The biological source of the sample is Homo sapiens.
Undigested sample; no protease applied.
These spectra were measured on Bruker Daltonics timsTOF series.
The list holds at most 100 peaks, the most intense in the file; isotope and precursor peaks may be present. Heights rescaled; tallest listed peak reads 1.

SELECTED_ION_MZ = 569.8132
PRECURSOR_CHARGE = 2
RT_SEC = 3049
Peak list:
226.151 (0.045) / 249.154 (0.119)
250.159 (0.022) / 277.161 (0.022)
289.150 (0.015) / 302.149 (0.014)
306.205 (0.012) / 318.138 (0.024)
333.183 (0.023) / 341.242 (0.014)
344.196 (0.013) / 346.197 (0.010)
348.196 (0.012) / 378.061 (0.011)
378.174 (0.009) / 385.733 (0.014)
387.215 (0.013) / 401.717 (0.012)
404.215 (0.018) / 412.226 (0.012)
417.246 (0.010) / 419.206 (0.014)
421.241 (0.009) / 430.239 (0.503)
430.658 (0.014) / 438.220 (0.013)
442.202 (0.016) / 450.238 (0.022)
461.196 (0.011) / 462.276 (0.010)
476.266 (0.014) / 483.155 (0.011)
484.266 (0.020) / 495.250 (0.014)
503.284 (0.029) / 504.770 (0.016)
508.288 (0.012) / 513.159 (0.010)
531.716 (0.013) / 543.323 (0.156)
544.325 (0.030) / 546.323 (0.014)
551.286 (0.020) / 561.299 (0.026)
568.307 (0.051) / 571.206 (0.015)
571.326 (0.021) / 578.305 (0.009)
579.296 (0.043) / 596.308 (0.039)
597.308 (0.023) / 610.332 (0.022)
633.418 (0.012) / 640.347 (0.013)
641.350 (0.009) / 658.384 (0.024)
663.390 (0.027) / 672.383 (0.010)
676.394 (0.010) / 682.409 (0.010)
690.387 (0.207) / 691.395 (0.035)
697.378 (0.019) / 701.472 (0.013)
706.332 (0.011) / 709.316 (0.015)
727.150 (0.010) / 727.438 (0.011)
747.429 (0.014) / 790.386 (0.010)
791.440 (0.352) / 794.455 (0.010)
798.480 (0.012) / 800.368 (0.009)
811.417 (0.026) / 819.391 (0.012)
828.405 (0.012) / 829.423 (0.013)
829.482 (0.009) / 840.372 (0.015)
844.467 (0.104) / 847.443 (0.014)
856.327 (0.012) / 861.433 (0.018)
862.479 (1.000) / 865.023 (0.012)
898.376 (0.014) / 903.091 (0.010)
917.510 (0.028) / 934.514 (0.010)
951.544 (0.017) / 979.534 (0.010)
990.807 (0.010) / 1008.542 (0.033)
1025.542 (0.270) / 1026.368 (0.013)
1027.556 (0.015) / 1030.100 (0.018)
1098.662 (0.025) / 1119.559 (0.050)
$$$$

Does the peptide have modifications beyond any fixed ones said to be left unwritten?
None to report.

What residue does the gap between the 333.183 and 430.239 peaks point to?
The gap is 97.056, which matches proline (P), residue mass 97.053.

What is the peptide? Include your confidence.
LYATFLPKW
Estimated probability: 0.99

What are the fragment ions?
226.151 int(PK) | 249.154 a2 | 250.159 a2 13C | 277.161 b2 | 333.183 y2 | 348.196 b3 | 387.215 y6-H2O++ | 412.226 y3-H2O | 430.239 y3 | 504.770 y8-NH3++ | 543.323 y4 | 544.325 y4 13C | 561.299 parent-NH3++ | 568.307 a5 | 578.305 b5-H2O | 596.308 b5 | 597.308 b5 13C | 690.387 y5 | 691.395 y5 13C | 791.440 y6 | 844.467 y7-H2O | 862.479 y7 | 917.510 b8-NH3 | 934.514 b8 | 1008.542 y8-NH3 | 1025.542 y8

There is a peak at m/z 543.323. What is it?
Ion: y4. m/z: 543.323. Corresponds to the last 4 residues (LPKW), charge 1+.